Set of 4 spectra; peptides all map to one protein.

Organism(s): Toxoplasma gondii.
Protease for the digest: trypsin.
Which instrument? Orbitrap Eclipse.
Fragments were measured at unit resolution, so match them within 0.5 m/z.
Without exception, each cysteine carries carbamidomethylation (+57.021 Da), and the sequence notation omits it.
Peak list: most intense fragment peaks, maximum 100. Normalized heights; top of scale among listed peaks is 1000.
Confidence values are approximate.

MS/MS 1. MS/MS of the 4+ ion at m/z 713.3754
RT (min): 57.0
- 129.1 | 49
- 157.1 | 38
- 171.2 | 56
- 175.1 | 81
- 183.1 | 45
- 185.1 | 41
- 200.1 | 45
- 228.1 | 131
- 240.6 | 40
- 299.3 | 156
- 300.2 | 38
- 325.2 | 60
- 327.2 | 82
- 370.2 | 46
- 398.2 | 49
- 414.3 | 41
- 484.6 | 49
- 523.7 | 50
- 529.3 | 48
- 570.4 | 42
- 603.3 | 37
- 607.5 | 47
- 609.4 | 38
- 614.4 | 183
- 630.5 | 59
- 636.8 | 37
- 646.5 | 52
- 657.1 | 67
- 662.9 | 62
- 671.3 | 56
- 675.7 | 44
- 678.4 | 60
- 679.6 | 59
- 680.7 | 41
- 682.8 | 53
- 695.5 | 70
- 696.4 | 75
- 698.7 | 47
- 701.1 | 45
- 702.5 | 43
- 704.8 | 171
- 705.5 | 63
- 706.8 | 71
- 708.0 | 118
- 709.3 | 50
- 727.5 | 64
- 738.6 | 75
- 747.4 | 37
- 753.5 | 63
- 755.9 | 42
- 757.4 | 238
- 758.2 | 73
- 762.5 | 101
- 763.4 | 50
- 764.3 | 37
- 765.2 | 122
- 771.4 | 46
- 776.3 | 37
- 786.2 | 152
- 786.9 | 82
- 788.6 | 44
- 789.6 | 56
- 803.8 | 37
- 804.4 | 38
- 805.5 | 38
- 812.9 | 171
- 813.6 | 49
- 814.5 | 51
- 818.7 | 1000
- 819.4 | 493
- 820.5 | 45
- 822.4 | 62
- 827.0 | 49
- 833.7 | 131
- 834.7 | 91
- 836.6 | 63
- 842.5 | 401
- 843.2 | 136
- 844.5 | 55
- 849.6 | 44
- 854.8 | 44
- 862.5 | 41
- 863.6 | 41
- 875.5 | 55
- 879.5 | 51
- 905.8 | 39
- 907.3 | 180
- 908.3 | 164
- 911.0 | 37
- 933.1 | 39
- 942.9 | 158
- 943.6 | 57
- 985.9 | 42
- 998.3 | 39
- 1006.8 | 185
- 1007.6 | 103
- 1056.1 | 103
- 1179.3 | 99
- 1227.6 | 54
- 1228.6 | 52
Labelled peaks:
- y1 +R, 175.1
- y14^2, 765.2
- y15^2 +H, 833.7
- y16^2 +F, 907.3
- y18^2 +QA, 1006.8
- y19^2 +V, 1056.1
- y19^3, 704.8
- y21^3 +GT, 757.4
- y22^3 +S, 786.2
- y23^3 +P, 818.7
- y24^3 +A, 842.5
- b2 +GA, 129.1
- b3 +V, 228.1
- b4 +V, 327.2
- a4, 299.3
- y17^2 or b19^2, 942.9
Possible identities:
1. GAVVAPSGTVQAFHQSCSVRPLGGAQLR [0.99]

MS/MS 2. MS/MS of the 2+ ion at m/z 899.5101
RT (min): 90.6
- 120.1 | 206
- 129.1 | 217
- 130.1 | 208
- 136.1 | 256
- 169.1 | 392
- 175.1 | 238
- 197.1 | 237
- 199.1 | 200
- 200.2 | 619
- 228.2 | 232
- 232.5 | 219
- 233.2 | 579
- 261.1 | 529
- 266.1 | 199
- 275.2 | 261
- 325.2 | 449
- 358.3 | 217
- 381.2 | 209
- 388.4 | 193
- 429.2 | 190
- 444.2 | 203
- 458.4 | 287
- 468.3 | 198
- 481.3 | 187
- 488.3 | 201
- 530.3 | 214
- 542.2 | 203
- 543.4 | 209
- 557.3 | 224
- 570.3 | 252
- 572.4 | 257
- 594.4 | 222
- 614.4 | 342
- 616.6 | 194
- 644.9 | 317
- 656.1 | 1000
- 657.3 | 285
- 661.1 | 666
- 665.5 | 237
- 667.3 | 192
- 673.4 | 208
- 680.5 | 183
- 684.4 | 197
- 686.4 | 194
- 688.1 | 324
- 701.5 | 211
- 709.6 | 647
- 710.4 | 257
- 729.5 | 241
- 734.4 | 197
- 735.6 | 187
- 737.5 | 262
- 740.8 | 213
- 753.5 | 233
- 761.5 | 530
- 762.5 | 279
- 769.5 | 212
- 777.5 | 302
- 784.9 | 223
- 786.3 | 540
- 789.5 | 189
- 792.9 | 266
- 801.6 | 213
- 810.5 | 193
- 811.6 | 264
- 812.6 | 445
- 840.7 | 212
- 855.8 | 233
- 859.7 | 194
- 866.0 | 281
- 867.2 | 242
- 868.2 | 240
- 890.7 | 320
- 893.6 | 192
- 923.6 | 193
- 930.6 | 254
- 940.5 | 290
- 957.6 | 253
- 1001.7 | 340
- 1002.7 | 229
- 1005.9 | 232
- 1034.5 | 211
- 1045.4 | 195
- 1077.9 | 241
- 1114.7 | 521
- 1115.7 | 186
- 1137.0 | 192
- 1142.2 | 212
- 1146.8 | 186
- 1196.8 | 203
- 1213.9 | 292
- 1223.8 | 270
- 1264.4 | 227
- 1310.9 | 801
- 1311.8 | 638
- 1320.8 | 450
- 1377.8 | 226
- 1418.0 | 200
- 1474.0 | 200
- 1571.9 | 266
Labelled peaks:
- y2 +QK, 275.2
- y3 +L, 388.4
- y5 +AI, 572.4
- y7 +TQ, 801.6
- y8 +E, 930.6
- y9 +A, 1001.7
- y10 +L, 1114.7
- y11 +V, 1213.9
- y12 +P, 1310.9
- y12^2, 656.1
- y13 +Y, 1474.0
- y13^2, 737.5
- y14^2 +P, 786.3
- b2 +NL, 228.2
- b3 +P, 325.2
- b4 +Y, 488.3
- b6 +PV, 684.4
- y11-NH3, 1196.8
- a2, 200.2
- a7, 769.5
- precursor-H2O^2, 890.7
- immonium Y, 136.1
- y9 iso1, 1002.7
- y10 iso1, 1115.7
- y12 iso1, 1311.8
Possible identities:
1. NLPYPVLAETQAILQK [0.99]

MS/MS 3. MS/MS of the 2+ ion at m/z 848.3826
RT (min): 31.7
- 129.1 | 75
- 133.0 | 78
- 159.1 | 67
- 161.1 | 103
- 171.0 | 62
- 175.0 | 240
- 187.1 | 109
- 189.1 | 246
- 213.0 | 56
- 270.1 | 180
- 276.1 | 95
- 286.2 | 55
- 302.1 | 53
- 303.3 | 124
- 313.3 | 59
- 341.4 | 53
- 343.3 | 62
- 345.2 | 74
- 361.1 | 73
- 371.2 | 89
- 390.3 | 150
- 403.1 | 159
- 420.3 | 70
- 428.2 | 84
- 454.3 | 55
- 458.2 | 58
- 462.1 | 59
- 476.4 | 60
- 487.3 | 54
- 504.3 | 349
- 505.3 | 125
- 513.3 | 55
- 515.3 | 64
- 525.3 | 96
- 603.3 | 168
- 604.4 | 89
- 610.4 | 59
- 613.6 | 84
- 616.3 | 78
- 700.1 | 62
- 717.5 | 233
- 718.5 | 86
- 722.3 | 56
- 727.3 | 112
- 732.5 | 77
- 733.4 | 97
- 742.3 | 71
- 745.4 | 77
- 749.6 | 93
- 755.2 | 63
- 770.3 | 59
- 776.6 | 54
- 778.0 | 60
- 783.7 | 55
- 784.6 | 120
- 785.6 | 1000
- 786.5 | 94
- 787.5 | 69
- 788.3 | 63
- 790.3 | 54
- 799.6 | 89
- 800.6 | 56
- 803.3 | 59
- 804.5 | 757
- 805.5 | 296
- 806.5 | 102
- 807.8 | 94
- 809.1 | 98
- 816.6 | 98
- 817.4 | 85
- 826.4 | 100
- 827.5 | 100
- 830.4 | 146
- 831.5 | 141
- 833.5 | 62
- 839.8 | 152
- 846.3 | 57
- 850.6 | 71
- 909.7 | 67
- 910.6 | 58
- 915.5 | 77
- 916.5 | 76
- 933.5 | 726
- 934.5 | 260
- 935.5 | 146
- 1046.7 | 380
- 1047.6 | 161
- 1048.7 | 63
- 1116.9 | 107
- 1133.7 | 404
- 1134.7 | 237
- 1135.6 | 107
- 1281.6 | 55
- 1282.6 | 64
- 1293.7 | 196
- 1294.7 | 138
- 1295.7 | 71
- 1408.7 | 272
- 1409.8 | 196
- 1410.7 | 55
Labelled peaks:
- y1 +R, 175.0
- y2 +Q, 303.3
- y3 +S, 390.3
- y4 +N, 504.3
- y5 +V, 603.3
- y6 +N, 717.5
- y7 +S, 804.5
- y8 +E, 933.5
- y9 +L, 1046.7
- y10 +S, 1133.7
- y11 +C, 1293.7
- y12 +D, 1408.7
- b2 +TS, 189.1
- b4 +VD, 403.1
- y2-NH3, 286.2
- y4-NH3, 487.3
- y8-H2O, 915.5
- b2-H2O, 171.0
- b3-H2O, 270.1
- b7-H2O, 745.4
- a2, 161.1
- y4 iso1, 505.3
- y6 iso1, 718.5
- y7 iso1, 805.5
- y8 iso1, 934.5
- y9 iso1, 1047.6
- y10 iso1, 1134.7
- y11 iso1, 1294.7
- y12 iso1, 1409.8
Possible identities:
1. TSVDCSLESNVNSQR [0.99]

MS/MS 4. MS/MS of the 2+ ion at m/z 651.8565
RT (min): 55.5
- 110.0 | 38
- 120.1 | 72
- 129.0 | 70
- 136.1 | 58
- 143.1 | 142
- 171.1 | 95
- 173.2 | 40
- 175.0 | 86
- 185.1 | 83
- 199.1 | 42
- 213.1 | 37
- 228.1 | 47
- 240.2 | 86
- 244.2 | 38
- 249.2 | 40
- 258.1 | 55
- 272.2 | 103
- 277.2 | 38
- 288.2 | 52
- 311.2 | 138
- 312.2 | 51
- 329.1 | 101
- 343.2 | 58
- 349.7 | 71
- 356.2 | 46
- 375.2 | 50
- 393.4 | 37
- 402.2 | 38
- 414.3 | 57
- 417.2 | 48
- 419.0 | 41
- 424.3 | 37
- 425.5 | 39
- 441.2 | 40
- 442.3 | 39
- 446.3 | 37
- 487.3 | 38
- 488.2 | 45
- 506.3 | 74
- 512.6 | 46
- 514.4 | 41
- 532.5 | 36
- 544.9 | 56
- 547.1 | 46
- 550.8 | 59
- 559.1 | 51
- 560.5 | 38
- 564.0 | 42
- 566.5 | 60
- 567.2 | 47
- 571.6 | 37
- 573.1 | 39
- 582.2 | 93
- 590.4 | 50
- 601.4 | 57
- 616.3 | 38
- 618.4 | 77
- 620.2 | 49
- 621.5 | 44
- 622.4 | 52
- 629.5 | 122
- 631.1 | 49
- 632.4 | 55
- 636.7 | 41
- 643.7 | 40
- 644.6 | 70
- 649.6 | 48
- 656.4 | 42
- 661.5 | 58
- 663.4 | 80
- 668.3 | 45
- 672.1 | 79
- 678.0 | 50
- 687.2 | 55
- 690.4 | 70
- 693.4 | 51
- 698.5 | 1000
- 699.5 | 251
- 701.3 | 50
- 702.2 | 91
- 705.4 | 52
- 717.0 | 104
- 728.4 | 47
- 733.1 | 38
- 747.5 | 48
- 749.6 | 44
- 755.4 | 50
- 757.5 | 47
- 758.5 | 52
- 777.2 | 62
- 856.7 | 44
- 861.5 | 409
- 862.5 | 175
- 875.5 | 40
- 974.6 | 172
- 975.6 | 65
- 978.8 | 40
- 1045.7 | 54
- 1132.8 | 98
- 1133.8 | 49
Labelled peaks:
- y1 +R, 175.0
- y2 +L, 288.2
- y3 +E, 417.2
- y5 +SP, 601.4
- y6 +P, 698.5
- y7 +Y, 861.5
- y8 +L, 974.6
- y9 +A, 1045.7
- y10 +S, 1132.8
- b2 +AV, 171.1
- b3 +S, 258.1
- b4 +A, 329.1
- b7 +LYP, 702.2
- b3-H2O, 240.2
- b4-H2O, 311.2
- b5-H2O, 424.3
- a2, 143.1
- a5, 414.3
- immonium Y, 136.1
- y6 iso1, 699.5
- y7 iso1, 862.5
- y8 iso1, 975.6
- y10 iso1, 1133.8
Possible identities:
1. AVSALYPSPELR [0.99]

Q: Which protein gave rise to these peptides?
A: Uncharacterized protein (TGME49_282070, S8GP80).

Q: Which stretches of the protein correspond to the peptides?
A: TSVDCSLESNVNSQR (246-260), AVSALYPSPELR (666-677), GAVVAPSGTVQAFHQSCSVRPLGGAQLR (973-1000), NLPYPVLAETQAILQK (1069-1084).

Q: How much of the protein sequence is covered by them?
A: Of 1172 residues, they cover 71 (6%).